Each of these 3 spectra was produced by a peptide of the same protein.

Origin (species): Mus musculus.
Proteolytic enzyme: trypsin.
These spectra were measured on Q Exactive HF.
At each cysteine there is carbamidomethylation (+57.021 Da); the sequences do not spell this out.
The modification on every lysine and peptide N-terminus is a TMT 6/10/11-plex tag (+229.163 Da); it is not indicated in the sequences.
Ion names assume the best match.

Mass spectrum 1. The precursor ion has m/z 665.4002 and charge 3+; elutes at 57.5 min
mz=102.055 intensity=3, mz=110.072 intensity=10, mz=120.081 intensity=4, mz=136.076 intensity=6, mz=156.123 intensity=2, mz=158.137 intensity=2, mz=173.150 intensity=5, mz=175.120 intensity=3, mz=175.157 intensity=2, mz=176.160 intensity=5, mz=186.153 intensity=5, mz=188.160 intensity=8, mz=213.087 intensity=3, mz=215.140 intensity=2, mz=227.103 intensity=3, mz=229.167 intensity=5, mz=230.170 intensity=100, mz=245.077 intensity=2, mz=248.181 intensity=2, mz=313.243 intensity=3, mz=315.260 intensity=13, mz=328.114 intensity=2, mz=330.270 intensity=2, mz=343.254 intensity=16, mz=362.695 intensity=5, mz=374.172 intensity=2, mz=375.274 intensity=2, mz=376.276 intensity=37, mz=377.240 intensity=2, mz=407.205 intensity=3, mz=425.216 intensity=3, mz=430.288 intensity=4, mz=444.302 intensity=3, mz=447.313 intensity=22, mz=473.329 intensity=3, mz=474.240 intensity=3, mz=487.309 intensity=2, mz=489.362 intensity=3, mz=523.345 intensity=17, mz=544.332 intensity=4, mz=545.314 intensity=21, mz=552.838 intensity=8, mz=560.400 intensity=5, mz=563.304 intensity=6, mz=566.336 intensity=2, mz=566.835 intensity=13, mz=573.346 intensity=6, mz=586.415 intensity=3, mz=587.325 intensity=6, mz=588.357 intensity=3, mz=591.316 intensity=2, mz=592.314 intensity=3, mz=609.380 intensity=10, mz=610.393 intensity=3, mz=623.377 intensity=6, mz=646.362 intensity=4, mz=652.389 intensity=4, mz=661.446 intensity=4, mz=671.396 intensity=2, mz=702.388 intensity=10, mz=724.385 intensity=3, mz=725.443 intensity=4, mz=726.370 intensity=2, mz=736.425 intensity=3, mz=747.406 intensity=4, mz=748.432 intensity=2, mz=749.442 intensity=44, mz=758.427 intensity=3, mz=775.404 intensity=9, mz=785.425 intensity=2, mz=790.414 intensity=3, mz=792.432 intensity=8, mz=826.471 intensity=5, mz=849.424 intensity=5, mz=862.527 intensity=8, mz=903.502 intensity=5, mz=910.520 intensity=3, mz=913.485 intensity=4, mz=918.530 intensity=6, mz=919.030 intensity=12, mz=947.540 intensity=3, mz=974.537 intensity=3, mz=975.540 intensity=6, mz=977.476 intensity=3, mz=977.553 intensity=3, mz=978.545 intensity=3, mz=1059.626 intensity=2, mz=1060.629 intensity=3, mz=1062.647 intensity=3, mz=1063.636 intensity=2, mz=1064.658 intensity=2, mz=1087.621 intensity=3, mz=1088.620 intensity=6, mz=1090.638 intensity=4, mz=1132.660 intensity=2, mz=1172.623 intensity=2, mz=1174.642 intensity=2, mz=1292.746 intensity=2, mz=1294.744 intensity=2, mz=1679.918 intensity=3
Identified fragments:
- y1 +K, 376.276
- y2 +F, 523.345
- y3 +E, 652.389
- y4 +P, 749.442
- y5 +L, 862.527
- y6++ +K, 610.393
- y8++ +TE, 725.443
- y10++ +SD, 826.471
- b1 +I, 343.254
- b2 +S, 430.288
- b3 +D, 545.314
- b4 +T, 646.362
- b5 +E, 775.404
- b6 +K, 1132.660
- b6++, 566.835
- b7++ +L, 623.377
- b9++ +PE, 736.425
- a1, 315.260
- a5, 747.406
- PEF internal, 374.172
- TEK internal, 588.357
- imm(E), 102.055
- imm(F), 120.081
- whole tag, 230.170
Likeliest peptide: ISDTEKLPEFK - 99%

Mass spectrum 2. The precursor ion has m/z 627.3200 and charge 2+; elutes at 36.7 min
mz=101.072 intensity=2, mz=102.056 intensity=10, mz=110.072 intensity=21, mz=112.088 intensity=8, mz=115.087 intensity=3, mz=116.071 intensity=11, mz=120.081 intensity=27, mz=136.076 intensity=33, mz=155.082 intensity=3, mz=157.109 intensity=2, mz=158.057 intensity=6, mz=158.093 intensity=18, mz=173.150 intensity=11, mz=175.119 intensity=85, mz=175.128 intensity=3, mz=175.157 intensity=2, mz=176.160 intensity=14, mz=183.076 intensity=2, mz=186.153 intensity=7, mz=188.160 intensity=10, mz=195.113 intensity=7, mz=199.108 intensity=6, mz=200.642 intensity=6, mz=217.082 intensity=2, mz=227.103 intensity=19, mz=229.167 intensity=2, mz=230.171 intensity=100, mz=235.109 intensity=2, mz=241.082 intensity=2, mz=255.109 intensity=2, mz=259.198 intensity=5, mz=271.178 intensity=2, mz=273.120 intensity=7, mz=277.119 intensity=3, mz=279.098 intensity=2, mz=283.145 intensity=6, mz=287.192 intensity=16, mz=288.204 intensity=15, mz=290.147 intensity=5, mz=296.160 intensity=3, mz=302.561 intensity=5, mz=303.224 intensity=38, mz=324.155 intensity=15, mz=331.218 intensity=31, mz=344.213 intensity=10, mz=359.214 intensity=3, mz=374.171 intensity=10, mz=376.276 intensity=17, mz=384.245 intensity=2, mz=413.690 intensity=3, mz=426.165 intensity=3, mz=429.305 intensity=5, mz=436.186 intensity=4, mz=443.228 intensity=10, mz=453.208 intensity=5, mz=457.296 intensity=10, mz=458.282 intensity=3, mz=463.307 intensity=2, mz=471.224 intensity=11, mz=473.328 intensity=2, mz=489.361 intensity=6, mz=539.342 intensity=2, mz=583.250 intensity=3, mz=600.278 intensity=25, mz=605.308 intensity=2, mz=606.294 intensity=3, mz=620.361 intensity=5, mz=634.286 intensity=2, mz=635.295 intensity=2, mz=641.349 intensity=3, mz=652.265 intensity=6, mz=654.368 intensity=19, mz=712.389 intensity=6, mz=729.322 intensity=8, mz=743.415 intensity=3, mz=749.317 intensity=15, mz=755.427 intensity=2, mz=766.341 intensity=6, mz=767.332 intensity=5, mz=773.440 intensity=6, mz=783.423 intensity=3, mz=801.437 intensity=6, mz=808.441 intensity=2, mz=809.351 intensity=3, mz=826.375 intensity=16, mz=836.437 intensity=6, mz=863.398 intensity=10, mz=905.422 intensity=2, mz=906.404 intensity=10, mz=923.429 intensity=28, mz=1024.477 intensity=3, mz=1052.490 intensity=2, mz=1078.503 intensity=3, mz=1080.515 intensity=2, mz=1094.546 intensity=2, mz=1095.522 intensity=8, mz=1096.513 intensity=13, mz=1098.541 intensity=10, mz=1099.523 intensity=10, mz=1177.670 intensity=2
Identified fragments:
- y1 +R, 175.119
- y2 +D, 290.147
- y3 +Y, 453.208
- y4 +F, 600.278
- y5 +E, 729.322
- y6 +P, 826.375
- y6++, 413.690
- y7 +P, 923.429
- b1 +T, 331.218
- b4 +PPE, 654.368
- b5 +F, 801.437
- y1-H2O, 157.109
- y1-NH3, 158.093
- y2-NH3, 273.120
- y3-NH3, 436.186
- y4-NH3, 583.250
- y6-NH3, 809.351
- y7-H2O, 905.422
- y7-NH3, 906.404
- b5-H2O, 783.423
- a1, 303.224
- a5, 773.440
- PPE internal, 324.155
- PEF internal, 374.171
- FYD internal, 426.165
- PPEF internal, 471.224
- PPEFY internal, 634.286
- PEFYD internal, 652.265
- PPEFYD internal, 749.317
- imm(E), 102.056
- imm(R-NH3), 112.088
- imm(F), 120.081
- imm(Y), 136.076
- whole tag, 230.171
Likeliest peptide: TPPEFYDR - 90%

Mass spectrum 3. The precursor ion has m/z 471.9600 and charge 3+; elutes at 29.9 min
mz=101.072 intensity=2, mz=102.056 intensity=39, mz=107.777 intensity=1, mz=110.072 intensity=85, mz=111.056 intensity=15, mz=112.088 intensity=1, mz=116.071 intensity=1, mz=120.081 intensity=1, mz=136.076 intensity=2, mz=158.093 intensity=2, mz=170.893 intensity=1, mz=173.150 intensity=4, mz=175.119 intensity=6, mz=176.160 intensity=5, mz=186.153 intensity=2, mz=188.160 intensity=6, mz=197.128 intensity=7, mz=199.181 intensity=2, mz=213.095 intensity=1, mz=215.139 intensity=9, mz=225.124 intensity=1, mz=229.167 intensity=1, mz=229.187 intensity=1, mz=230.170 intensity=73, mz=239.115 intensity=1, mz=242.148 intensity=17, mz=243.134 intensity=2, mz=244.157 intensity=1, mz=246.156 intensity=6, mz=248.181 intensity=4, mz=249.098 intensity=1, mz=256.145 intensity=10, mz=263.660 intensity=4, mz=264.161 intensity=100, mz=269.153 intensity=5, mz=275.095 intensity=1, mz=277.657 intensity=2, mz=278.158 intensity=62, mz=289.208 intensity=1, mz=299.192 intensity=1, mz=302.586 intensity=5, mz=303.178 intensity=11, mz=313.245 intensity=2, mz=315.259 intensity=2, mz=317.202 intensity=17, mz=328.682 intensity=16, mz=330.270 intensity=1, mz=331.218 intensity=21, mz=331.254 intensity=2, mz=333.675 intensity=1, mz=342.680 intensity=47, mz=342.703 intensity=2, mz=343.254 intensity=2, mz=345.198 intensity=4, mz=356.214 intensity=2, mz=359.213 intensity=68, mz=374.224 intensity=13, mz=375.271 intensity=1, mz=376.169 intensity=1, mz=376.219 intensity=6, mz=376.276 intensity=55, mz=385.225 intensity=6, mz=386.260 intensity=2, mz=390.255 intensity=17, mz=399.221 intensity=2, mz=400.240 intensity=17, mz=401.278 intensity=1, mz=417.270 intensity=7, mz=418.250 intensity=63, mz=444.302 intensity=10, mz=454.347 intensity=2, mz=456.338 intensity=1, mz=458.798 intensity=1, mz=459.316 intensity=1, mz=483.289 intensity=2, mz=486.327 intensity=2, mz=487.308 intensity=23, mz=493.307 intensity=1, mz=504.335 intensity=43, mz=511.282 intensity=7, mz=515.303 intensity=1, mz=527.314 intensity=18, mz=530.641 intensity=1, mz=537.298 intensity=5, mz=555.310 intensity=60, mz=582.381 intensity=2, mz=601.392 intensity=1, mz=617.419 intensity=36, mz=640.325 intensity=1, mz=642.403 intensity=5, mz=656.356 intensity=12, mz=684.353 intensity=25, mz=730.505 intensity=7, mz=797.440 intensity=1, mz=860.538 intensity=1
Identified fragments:
- y1 +K, 376.276
- y2 +Q, 504.335
- y3 +L, 617.419
- y4 +I, 730.505
- b1 +S, 317.202
- b2 +T, 418.250
- b3 +H, 555.310
- b3++, 278.158
- b4 +E, 684.353
- b4++, 342.680
- b5 +I, 797.440
- b5++, 399.221
- y2-H2O, 486.327
- y2-NH3, 487.308
- y2-NH3++, 244.157
- b2-H2O, 400.240
- b3-H2O, 537.298
- b3-H2O++, 269.153
- b4-H2O++, 333.675
- b7-NH3++, 511.282
- a1, 289.208
- a2, 390.255
- a3, 527.314
- a4, 656.356
- EI-CO internal, 215.139
- EI-H2O internal, 225.124
- TH internal, 239.115
- LQ internal, 242.148
- EI internal, 243.134
- imm(Q), 101.072
- imm(E), 102.056
- imm(H), 110.072
- whole tag, 230.170
Likeliest peptide: STHEILQK - 90%

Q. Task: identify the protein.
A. Phosphorylase b kinase regulatory subunit beta (Phkb, Q7TSH2).

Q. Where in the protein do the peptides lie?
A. ISDTEKLPEFK (665-675), STHEILQK (715-722), TPPEFYDR (929-936).

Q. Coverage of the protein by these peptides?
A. That is 27 of 1085 residues, so 2%.